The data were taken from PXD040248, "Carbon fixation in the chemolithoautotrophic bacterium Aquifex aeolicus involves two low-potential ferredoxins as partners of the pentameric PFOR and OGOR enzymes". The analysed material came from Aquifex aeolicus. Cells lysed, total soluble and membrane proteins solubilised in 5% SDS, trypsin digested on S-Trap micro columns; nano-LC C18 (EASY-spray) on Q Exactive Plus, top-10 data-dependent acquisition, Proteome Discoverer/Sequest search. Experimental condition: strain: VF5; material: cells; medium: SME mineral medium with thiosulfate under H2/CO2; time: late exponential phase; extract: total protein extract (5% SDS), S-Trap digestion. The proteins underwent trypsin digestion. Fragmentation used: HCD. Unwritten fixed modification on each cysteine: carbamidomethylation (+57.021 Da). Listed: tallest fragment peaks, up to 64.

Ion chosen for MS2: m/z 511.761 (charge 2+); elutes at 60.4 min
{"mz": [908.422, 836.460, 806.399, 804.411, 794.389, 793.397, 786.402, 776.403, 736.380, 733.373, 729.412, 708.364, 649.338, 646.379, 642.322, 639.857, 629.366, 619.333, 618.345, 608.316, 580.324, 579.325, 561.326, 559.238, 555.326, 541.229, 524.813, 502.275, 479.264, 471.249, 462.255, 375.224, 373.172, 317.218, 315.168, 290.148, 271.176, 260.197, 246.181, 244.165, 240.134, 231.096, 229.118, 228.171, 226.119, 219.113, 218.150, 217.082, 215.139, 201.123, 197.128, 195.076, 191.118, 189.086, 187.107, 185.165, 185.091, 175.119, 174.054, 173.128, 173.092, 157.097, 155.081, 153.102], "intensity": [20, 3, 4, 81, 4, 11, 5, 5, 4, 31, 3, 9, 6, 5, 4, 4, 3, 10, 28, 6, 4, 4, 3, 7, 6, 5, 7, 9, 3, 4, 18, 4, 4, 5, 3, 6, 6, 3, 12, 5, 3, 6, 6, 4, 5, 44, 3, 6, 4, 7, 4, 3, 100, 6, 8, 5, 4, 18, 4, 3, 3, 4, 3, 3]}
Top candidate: AFADGVSEVK [very strong, 99%]
Formula: C45H71N11O16 | Bonds covered: 7 of 9 | Source protein: 3-phosphoshikimate 1-carboxyvinyltransferase (aroA, O67494) | Protein positions: 327-336 | Organism: Aquifex aeolicus | Stretches of unproven order: A1-F2, V9-K10
Peak identities:
246.18,y2
375.22,y3
462.26,y4
561.33,y5
618.35,y6
733.37,y7
804.41,y8
219.11,b2
290.15,b3
228.17,y2-H2O
786.40,y8-H2O
191.12,a2
157.10,internal GV
187.11,internal VS
189.09,internal SE-CO
201.12,internal EV-CO
217.08,internal SE
229.12,internal EV
373.17,internal GVSE